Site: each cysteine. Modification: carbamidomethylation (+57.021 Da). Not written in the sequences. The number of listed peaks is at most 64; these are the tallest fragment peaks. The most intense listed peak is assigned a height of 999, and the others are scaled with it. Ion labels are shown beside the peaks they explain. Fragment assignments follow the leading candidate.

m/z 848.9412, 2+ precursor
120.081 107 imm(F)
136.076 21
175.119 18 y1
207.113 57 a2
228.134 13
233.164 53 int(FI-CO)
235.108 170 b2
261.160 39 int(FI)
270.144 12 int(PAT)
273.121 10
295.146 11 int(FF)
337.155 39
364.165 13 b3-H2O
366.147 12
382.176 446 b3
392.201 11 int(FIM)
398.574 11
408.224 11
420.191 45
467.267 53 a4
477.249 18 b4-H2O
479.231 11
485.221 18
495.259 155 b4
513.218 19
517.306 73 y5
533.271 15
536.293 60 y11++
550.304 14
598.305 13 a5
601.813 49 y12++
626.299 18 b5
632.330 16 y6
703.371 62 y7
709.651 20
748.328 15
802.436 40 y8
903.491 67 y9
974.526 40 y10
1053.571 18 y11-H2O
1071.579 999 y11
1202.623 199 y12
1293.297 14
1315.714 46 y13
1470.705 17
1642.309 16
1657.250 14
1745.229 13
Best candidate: SFFIMPATVADATAVR [0.99]
Chemical formula: C77H121N19O22S | Error: +1.4 ppm | Protein: E3 ubiquitin-protein ligase UBR4 (UBR4, Q5T4S7) | Taxon: Homo sapiens | Measured neutral mass: 1695.868 Da

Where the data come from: The origin of the sample is Homo sapiens. The experiment used HCD for fragmentation.